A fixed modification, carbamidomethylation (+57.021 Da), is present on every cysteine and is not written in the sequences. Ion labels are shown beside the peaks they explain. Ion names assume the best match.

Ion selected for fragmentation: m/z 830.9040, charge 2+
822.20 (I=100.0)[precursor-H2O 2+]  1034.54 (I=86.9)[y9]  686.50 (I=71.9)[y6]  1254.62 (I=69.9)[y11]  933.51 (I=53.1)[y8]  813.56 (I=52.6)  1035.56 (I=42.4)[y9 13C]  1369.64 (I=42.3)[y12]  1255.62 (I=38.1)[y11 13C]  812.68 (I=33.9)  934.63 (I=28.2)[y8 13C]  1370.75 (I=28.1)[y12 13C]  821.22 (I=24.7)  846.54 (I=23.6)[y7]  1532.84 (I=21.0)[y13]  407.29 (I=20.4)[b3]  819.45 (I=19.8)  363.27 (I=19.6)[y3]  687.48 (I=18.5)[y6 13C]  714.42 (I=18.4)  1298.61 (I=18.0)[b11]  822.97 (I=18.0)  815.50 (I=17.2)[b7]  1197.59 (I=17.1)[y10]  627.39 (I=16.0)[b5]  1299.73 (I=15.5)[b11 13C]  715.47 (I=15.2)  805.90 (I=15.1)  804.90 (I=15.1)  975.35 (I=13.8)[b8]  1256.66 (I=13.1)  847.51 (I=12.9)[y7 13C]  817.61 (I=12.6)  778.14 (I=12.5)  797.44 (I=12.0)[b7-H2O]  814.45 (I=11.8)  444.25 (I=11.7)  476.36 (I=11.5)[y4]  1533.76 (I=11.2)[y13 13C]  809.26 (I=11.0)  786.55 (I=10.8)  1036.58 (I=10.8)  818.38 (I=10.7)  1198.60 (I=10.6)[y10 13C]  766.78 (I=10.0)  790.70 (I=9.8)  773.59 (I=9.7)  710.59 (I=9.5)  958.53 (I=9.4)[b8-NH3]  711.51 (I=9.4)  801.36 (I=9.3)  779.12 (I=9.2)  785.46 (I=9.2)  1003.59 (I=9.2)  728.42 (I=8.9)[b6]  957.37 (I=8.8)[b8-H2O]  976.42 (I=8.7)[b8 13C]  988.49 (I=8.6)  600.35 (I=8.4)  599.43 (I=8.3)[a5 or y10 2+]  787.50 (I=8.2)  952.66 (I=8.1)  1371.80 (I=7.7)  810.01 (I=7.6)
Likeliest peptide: KYDGYTSCPLITSR, near certain
Modifications: only the fixed ones
Elemental formula: C72H113N19O24S
Monoisotopic mass: 1659.7927 Da
Mass error: +0.5 ppm
Explained intensity: 66%
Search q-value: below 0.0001
Observed mass: 1659.793 Da
Order taken from the database: P9-L10, T12-R14

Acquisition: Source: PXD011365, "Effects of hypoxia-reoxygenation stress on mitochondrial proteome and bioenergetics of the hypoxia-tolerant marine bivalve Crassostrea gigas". Species: Magallana gigas. Experimental condition: material: gill mitochondria; extract: phosphoprotein-enriched mitochondrial proteins. For digestion, trypsin was used. Fragment tolerance: 0.5 m/z.